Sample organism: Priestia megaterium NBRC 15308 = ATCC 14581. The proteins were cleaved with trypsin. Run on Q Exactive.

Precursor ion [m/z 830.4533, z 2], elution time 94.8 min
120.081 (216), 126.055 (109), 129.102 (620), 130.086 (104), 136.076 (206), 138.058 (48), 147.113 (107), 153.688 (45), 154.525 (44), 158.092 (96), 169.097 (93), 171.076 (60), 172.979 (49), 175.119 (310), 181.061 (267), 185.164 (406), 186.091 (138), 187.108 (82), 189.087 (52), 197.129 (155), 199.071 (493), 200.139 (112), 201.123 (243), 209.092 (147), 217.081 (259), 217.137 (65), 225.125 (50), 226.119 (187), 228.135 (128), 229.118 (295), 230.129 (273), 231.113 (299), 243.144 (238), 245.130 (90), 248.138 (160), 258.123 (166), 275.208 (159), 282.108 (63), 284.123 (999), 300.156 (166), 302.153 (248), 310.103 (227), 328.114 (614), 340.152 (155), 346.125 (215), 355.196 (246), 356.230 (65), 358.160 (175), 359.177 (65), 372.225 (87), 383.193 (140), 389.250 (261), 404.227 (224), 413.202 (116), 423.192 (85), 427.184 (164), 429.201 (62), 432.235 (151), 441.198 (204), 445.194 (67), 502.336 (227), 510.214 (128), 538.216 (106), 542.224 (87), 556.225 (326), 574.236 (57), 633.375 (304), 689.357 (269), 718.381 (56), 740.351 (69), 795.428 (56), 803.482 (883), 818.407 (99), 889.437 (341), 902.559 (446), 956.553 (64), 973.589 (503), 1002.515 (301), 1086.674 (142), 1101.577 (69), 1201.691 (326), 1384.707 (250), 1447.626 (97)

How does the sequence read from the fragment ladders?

Precursor m/z 830.4533 at 2+ works out to 1658.892 Da neutral mass.

y ladder as read from the C-terminus, with water plus a proton (19.018) as the base:
y1 147.113: +128.095 = K
y2 275.208: +128.095 = K
y3 389.250: +114.042 = N
y4 502.336: +113.086 = L/I
y5 633.375: +131.039 = M
y7 803.482: +170.107 = maybe A + V, or G + L/I; order not shown
y8 902.559: +99.077 = V
y9 973.589: +71.030 = A
y10 1086.674: +113.085 = L/I
y11 1201.691: +115.017 = D
What is left from the last y ion to MH+: 458.21 = an unread stretch

Series: b; read from: N-terminus; start: a proton (1.007):
b2 217.081: +216.074 = maybe C + L/I, or D + T, or E + S; order not shown
b3 346.125: +129.044 = E
b5 574.236: +228.111 = maybe D + L/I, or E + V, or M + P; order not shown

Between the cleavages of b 346.125 and y 1201.691, by the precursor mass: 113.09 = L/I

Sequence with mass gaps: [216.074 Da]ELDLAV[170.107 Da]MLNKK. L is written for L/I.

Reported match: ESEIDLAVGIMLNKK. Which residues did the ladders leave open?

216.074: ES, 216.075 by calculation
170.107: GI, 170.106 by calculation
Total: 1658.891 Da calculated, 1658.892 Da from the precursor.

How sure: very strong
Peak annotations: y7 803.482, y1-H2O 129.102, b3-H2O 328.114, y9 973.589, b2-H2O 199.071, y8 902.559, y11 1201.691, b5-H2O 556.225, y5 633.375, y3 389.250, b2 217.081, internal GIM 302.153, y4 502.336, b3 346.125, b4-H2O 441.198, internal EID 358.160, internal DLA 300.156, y2 275.208, internal EID-H2O 340.152, y10 1086.674, internal AVG 228.135, y1 147.113, y1-NH3 130.086, y3-NH3 372.225, b7-H2O 740.351, internal SEID 445.194, internal MLN 359.177, internal LNK 356.230, y9-NH3 956.553, b5 574.236, a2 189.087